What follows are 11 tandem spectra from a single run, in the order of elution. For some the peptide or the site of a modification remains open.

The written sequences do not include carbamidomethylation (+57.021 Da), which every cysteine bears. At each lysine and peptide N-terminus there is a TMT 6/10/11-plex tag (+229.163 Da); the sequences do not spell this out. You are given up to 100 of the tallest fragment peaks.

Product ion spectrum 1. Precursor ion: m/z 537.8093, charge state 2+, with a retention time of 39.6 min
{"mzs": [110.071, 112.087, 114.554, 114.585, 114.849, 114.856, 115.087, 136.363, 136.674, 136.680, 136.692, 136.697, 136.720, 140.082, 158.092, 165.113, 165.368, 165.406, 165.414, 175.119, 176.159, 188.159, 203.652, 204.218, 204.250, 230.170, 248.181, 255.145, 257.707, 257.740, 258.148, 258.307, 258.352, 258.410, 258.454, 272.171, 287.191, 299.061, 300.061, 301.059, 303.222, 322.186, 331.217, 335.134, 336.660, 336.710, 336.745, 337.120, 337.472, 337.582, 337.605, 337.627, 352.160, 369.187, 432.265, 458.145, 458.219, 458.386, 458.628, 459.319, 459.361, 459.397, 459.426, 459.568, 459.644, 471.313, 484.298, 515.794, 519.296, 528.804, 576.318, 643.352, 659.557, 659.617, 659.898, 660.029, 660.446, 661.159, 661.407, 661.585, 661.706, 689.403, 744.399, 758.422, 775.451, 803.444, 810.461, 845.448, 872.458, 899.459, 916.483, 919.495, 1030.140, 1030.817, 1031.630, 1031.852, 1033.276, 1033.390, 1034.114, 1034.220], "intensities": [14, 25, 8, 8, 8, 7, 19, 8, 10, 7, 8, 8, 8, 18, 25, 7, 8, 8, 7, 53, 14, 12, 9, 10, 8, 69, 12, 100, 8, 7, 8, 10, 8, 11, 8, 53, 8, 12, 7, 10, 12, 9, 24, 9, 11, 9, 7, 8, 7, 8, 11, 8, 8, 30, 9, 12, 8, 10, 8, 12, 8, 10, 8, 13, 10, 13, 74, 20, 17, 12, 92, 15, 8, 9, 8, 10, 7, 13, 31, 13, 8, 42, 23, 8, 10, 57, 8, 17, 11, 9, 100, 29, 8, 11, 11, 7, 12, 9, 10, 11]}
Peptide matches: {"TTQATAPR": "tentative, 60%"}
Fragment ions: 112.087 [imm(R-NH3)], 158.092 [y1-NH3], 175.119 [y1], 230.170 [tag ion], 255.145 [y2-NH3], 258.148 [y5++], 272.171 [y2], 303.222 [a1], 331.217 [b1], 432.265 [b2], 528.804 [precursor-H2O++], 643.352 [y6], 744.399 [y7], 775.451 [a6], 803.444 [b6]

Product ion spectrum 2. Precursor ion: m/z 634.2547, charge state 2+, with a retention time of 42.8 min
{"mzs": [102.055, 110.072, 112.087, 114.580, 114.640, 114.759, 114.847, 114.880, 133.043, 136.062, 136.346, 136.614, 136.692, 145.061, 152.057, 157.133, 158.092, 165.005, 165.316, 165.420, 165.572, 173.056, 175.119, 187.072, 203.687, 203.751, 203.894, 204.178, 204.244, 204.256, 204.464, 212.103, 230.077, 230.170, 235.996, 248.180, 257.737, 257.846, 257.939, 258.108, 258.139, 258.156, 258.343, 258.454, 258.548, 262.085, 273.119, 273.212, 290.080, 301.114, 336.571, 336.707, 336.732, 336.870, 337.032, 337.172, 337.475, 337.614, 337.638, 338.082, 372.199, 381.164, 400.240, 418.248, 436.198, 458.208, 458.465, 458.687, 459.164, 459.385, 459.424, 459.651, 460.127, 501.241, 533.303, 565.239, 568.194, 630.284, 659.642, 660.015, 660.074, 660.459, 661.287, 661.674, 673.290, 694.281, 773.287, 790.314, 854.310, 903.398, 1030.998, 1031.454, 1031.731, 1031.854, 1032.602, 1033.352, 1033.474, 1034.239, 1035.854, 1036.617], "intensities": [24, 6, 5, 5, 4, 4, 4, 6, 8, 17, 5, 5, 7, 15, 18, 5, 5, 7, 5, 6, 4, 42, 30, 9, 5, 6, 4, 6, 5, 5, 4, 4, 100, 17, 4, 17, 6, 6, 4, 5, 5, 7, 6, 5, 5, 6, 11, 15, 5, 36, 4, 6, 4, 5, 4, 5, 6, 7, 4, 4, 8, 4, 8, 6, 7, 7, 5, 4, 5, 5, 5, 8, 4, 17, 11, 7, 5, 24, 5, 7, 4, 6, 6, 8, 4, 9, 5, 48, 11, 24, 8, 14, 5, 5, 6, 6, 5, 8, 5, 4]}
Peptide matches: no peptide assigned

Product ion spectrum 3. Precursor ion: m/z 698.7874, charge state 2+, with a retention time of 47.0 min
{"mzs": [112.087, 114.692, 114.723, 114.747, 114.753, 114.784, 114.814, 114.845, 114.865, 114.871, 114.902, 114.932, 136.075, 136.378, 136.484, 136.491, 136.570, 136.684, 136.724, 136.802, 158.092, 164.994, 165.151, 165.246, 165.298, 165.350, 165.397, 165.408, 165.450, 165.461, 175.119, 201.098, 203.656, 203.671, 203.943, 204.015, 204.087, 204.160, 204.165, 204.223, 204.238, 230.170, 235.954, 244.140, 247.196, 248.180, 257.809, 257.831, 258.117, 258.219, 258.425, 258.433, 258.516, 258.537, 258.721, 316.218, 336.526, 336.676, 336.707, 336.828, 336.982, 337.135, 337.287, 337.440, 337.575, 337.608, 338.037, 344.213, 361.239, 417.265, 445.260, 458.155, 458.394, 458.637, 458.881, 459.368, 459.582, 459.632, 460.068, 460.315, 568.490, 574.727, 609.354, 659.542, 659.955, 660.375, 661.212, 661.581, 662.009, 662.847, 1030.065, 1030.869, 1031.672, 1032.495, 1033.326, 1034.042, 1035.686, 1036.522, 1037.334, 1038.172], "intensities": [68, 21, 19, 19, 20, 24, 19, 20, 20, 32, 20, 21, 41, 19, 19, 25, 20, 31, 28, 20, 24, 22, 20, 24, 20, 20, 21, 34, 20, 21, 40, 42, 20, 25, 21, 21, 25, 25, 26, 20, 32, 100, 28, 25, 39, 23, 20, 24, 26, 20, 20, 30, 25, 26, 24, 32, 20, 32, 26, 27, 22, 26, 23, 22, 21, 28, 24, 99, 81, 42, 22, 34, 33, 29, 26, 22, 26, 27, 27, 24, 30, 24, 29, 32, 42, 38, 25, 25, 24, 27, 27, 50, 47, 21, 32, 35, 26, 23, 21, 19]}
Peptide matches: not identified

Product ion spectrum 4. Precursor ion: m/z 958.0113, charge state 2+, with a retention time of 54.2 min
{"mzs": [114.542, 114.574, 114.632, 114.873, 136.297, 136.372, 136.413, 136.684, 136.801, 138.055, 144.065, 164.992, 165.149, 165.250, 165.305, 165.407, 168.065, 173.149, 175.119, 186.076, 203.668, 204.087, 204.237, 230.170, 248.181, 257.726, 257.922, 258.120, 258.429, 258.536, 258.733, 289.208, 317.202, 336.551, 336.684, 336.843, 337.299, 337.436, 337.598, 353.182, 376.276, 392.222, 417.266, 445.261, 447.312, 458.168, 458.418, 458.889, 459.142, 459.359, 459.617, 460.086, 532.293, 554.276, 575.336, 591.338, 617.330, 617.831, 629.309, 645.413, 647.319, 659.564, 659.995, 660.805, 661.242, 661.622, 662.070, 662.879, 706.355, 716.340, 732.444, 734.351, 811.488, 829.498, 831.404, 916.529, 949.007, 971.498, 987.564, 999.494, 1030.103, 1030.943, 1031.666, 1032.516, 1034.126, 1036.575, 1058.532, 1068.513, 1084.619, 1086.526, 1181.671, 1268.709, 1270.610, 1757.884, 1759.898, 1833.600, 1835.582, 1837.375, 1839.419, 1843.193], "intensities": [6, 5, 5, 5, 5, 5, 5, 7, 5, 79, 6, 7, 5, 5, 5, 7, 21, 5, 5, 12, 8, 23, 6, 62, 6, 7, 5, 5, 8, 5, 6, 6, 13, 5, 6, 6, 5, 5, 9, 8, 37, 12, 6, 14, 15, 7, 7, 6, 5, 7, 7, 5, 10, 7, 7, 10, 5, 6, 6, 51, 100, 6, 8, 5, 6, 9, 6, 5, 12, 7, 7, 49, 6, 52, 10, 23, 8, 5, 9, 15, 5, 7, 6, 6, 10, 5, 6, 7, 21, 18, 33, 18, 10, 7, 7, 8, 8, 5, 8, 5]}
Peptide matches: {"SQSDSPPASPSPTAK": "firm, 99%"}
Modified residues: only the fixed ones | Molecular formula: C76[13C]8H137N19[15N]2O29 | Matched intensity: 55%
Fragment ions: 230.170 [tag ion], 289.208 [a1], 317.202 [b1], 353.182 [int. SPPA], 376.276 [y1], 417.266 [a2], 445.261 [b2], 447.312 [y2], 532.293 [b3], 591.338 [y10++], 629.309 [b4-H2O], 645.413 [y4], 647.319 [b4], 706.355 [a5], 716.340 [b5-H2O], 732.444 [y5], 734.351 [b5], 811.488 [y6-H2O], 829.498 [y6], 831.404 [b6], 916.529 [y7], 949.007 [precursor-H2O++], 971.498 [a8], 987.564 [y8], 999.494 [b8], 1058.532 [a9], 1068.513 [b9-H2O], 1084.619 [y9], 1086.526 [b9], 1181.671 [y10], 1268.709 [y11], 1270.610 [b11]

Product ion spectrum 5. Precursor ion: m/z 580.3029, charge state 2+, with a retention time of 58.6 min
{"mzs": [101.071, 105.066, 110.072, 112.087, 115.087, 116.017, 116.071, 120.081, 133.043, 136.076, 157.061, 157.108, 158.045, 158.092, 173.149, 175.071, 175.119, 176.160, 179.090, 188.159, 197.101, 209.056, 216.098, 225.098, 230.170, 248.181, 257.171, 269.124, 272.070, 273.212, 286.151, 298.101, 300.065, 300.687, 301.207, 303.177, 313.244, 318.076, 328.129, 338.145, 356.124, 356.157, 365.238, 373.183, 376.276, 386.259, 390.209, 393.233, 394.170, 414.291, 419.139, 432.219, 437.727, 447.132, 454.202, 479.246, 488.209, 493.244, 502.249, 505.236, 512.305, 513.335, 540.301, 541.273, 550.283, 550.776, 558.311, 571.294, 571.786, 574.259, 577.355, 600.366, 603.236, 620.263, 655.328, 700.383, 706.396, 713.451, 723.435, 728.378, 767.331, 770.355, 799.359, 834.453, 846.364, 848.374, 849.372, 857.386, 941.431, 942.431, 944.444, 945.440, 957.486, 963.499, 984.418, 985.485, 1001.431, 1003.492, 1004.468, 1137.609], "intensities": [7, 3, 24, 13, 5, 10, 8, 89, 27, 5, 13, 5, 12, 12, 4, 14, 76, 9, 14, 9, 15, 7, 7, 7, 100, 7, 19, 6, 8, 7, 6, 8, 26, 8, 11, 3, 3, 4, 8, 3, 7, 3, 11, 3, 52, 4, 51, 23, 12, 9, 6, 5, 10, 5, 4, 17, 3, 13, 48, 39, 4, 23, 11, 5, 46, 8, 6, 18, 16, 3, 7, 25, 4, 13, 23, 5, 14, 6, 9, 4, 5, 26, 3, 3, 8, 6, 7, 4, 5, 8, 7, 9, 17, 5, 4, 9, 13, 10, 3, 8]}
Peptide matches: no confident match

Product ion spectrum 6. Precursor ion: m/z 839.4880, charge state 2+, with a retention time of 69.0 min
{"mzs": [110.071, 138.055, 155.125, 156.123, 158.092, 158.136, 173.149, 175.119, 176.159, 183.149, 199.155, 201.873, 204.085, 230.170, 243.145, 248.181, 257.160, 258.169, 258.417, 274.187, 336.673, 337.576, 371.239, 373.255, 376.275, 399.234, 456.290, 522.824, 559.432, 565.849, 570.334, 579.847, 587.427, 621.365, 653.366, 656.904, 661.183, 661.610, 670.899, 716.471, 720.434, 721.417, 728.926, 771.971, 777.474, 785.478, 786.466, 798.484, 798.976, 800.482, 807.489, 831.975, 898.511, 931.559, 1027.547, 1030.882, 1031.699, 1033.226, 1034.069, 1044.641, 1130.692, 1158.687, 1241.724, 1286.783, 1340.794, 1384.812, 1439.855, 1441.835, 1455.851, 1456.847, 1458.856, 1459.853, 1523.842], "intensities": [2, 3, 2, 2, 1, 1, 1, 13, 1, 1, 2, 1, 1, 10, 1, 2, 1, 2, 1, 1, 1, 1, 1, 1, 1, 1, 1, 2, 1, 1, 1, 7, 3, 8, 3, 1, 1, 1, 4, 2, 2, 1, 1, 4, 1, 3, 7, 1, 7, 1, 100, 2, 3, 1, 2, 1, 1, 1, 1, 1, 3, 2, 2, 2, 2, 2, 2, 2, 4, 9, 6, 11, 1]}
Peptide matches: {"KENTLNM[Oxidation]VVR": "good, 90%"}
Modified residues: oxidation on M7 | Molecular formula: C66[13C]8H130N18[15N]2O21S | Matched intensity: 58%
Fragment ions: 158.092 [y1-NH3], 175.119 [y1], 230.170 [tag ion], 257.160 [y2-NH3], 274.187 [y2], 373.255 [y3], 456.290 [y4-CH4SO], 522.824 [b5++], 559.432 [a1], 570.334 [y5-CH4SO], 579.847 [b6++], 587.427 [b1], 653.366 [b7++], 716.471 [b2], 807.489 [precursor-CH4SO++], 898.511 [y8-CH4SO], 931.559 [b4], 1027.547 [y9-CH4SO], 1044.641 [b5], 1130.692 [a6], 1158.687 [b6], 1241.724 [b7-CH4SO], 1340.794 [b8-CH4SO], 1439.855 [b9-CH4SO]

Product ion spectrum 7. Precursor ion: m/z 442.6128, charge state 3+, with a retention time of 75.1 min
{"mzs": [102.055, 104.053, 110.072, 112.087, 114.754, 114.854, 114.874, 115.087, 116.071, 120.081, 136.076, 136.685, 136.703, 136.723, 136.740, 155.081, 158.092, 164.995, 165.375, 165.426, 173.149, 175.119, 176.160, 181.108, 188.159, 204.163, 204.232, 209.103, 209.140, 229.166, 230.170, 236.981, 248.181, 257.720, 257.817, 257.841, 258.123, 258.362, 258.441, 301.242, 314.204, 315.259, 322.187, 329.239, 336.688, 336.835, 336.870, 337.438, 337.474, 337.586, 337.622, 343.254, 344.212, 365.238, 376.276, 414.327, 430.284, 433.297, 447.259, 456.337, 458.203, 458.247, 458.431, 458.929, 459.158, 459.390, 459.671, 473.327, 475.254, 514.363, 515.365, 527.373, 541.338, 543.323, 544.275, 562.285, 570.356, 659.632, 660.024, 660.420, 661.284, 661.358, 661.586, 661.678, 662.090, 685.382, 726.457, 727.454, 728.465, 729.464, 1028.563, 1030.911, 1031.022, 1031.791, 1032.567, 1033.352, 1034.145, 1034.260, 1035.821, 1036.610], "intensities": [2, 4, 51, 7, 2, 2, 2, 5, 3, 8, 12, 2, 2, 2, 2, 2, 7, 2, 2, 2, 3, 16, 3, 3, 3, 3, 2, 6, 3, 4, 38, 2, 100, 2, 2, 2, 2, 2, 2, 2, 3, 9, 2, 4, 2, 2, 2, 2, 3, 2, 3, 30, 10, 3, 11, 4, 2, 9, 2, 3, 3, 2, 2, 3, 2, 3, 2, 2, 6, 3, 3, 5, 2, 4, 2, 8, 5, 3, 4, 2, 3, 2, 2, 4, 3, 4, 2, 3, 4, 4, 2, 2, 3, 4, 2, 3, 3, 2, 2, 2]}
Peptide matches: not identified

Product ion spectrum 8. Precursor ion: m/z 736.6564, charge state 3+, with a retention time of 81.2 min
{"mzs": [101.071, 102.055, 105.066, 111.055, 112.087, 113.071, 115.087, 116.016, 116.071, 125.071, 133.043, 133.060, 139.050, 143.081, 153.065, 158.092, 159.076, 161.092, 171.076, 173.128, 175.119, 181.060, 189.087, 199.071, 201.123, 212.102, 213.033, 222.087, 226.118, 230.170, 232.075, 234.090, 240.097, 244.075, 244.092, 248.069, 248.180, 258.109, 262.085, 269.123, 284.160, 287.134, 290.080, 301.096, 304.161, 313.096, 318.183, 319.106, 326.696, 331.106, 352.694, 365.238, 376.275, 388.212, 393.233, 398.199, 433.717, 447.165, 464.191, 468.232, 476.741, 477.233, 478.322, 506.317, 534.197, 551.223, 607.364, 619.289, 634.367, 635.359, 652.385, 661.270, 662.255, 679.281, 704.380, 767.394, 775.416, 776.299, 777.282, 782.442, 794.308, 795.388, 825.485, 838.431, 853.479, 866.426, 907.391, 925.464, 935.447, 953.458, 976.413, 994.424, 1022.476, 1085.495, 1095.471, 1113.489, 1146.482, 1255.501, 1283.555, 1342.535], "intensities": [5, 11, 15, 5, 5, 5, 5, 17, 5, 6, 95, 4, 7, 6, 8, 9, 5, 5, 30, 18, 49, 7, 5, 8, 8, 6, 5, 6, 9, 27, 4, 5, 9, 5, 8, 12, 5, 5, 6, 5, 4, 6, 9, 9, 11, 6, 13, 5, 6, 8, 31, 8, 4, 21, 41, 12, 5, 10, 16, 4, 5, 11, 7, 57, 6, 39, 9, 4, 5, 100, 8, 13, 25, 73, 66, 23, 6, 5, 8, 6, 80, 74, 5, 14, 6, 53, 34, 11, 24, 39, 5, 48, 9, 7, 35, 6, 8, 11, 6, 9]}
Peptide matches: {"YLECASCTSLDQSCER": "firm, 99%"}
Modified residues: only the fixed ones | Molecular formula: C85[13C]4H143N24[15N]O34S3 | Matched intensity: 76%
Fragment ions: 101.071 [imm(Q)], 102.055 [imm(E)], 112.087 [imm(R-NH3)], 133.043 [imm(C(cam))], 158.092 [y1-NH3], 159.076 [int. AS], 161.092 [int. TS-CO], 171.076 [int. TS-H2O], 173.128 [int. SL-CO], 175.119 [y1], 189.087 [int. TS], 201.123 [int. SL], 230.170 [tag ion], 232.075 [int. CA], 234.090 [int. CT-CO], 244.075 [int. CT-H2O], 244.092 [int. DQ], 248.069 [int. SC], 262.085 [int. CT], 287.134 [y2-NH3], 290.080 [int. EC], 301.096 [int. CAS-H2O], 304.161 [y2], 319.106 [int. CAS], 365.238 [a1], 393.233 [b1], 447.165 [y3-NH3], 464.191 [y3], 478.322 [a2], 506.317 [b2], 534.197 [y4-NH3], 551.223 [y4], 607.364 [a3], 635.359 [b3], 661.270 [y5-H2O], 662.255 [y5-NH3], 679.281 [y5], 767.394 [a4], 776.299 [y6-H2O], 777.282 [y6-NH3], 794.308 [y6], 795.388 [b4], 838.431 [a5], 866.426 [b5], 907.391 [y7], 925.464 [a6], 935.447 [b6-H2O], 953.458 [b6], 976.413 [y8-H2O], 994.424 [y8], 1085.495 [a7], 1095.471 [y9], 1113.489 [b7], 1255.501 [y10], 1283.555 [b9-H2O], 1342.535 [y11]

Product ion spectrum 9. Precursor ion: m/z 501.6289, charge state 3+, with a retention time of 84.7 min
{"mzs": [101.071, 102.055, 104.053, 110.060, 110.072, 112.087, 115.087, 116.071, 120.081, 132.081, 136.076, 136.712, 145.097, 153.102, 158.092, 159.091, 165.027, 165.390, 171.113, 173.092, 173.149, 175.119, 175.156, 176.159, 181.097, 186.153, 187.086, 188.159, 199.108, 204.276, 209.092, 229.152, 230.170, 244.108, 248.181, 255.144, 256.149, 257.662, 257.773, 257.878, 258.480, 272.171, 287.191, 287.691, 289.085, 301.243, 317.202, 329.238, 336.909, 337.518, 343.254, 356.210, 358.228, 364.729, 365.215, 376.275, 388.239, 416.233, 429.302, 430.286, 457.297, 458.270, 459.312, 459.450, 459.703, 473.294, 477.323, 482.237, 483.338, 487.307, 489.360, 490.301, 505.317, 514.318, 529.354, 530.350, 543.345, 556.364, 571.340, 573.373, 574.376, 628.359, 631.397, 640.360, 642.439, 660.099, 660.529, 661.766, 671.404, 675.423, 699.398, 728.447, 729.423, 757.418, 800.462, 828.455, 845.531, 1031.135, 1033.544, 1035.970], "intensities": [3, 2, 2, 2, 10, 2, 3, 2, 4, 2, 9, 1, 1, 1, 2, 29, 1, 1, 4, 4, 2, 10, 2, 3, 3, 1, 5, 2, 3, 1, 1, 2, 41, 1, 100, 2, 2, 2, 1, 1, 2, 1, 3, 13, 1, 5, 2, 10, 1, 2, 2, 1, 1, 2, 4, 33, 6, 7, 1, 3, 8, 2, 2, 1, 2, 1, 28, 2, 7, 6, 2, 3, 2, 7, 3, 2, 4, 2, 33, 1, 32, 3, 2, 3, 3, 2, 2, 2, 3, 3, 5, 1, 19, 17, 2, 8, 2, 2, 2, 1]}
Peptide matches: {"VQGGWATPTK": "firm, 99%"}
Modified residues: only the fixed ones | Molecular formula: C63[13C]8H113N15[15N]2O18 | Matched intensity: 53%
Fragment ions: 101.071 [imm(Q)], 145.097 [int. AT-CO], 159.091 [imm(W)], 171.113 [int. TP-CO], 173.092 [int. AT], 181.097 [int. TP-H2O], 199.108 [int. TP], 230.170 [tag ion], 244.108 [int. GW], 287.691 [y3++], 301.243 [a1], 329.238 [b1], 364.729 [y5-H2O++], 376.275 [y1], 429.302 [a2], 457.297 [b2], 459.312 [y2-H2O], 477.323 [y2], 514.318 [b3], 543.345 [a4], 556.364 [y3-H2O], 571.340 [b4], 574.376 [y3], 675.423 [y4], 728.447 [y5-H2O], 729.423 [a5], 757.418 [b5], 800.462 [a6], 828.455 [b6]

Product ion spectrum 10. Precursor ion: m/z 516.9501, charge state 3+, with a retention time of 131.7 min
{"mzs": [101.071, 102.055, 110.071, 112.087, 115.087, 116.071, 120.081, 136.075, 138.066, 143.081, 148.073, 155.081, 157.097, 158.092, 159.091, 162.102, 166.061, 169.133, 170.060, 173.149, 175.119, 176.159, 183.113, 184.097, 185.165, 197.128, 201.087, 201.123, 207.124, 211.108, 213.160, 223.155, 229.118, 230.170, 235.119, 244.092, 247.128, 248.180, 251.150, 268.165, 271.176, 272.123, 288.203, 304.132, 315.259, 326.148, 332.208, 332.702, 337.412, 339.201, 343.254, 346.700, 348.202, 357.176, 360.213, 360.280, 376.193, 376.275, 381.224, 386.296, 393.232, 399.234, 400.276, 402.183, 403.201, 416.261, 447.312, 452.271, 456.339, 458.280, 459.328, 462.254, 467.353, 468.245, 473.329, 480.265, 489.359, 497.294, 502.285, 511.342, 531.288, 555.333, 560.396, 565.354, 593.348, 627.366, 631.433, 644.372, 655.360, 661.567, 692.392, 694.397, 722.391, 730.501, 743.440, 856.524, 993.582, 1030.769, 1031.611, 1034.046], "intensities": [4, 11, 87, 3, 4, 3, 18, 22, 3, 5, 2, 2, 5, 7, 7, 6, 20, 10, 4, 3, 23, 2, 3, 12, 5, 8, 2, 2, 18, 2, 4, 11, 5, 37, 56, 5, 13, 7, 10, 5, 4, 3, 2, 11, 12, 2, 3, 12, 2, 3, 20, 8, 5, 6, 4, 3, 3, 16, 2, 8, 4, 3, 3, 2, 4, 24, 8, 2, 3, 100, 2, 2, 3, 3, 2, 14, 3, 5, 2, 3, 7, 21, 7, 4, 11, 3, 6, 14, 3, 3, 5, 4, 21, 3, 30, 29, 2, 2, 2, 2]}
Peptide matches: unidentified

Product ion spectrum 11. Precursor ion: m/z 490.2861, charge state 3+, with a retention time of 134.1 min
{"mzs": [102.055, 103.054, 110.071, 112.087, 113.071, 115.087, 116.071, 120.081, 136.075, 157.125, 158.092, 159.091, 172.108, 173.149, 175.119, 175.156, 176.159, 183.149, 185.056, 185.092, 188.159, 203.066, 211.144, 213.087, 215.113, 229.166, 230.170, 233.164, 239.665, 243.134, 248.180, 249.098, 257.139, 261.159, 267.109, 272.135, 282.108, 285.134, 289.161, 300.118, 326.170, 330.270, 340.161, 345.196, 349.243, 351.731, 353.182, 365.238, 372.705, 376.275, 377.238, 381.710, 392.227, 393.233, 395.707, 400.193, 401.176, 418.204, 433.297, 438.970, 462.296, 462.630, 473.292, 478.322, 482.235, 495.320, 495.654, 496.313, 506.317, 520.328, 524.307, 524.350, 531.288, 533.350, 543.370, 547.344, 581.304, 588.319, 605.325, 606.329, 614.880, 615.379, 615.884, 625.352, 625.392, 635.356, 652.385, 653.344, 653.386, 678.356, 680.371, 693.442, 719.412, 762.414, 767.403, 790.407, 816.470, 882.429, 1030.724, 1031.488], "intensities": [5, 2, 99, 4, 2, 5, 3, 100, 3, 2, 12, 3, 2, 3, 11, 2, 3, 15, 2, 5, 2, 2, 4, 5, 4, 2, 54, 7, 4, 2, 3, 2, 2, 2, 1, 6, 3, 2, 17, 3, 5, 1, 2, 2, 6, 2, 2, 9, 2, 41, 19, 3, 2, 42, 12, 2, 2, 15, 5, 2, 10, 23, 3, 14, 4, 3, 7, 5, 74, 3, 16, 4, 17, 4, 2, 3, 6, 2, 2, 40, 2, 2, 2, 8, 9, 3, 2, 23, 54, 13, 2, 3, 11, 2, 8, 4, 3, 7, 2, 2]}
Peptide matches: {"YIFPLDDK": "good, 85%"}
Modified residues: only the fixed ones | Molecular formula: C65[13C]8H111N11[15N]2O18 | Matched intensity: 50%
Fragment ions: 120.081 [imm(F)], 136.075 [imm(Y)], 183.149 [int. PL-CO], 211.144 [int. PL], 230.170 [tag ion], 233.164 [int. IF-CO], 261.159 [int. IF], 326.170 [int. PLD], 365.238 [a1], 376.275 [y1], 393.233 [b1], 473.292 [y2-H2O], 478.322 [a2], 506.317 [b2], 588.319 [y3-H2O], 606.329 [y3], 625.392 [a3], 653.386 [b3], 719.412 [y4], 816.470 [y5]

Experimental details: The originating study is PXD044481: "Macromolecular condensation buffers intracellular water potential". The sample comes from Mus musculus. The sample: material: primary lung fibroblasts; tmt channels: control, hypoosmotic, hyperosmotic, low temperature, high temperature (duplicates) mixed in one run. The proteins had been digested by trypsin. The measurements used Q Exactive as the mass spectrometer and HCD for fragmentation.